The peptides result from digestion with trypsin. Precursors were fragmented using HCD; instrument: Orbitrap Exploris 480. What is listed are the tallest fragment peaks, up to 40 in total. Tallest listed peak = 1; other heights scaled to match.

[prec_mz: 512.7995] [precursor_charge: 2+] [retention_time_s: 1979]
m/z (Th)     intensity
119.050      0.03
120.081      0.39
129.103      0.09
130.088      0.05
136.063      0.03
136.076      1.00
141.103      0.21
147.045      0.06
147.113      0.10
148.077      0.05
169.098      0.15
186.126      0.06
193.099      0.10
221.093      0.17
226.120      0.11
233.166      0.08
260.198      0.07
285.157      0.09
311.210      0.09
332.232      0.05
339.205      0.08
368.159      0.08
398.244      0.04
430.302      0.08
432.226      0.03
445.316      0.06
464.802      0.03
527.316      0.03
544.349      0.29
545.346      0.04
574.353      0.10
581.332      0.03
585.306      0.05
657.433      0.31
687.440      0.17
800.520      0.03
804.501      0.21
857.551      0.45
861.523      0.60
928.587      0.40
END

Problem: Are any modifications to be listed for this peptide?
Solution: Nope.

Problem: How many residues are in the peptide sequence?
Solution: Residues: 9.

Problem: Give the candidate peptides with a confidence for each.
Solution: YGFINGLLK 99%

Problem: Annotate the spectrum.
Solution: 120.081 (immonium F); 129.103 (y(1)-H2O); 130.088 (y(1)-NH3); 136.076 (immonium Y); 147.113 (y(1)); 193.099 (a(2)); 221.093 (b(2)); 260.198 (y(2)); 285.157 (internal ING); 368.159 (b(3)); 398.244 (internal INGL); 430.302 (y(4)); 432.226 (internal GFIN); 527.316 (y(5)-NH3); 544.349 (y(5)); 657.433 (y(6)); 804.501 (y(7)); 861.523 (y(8))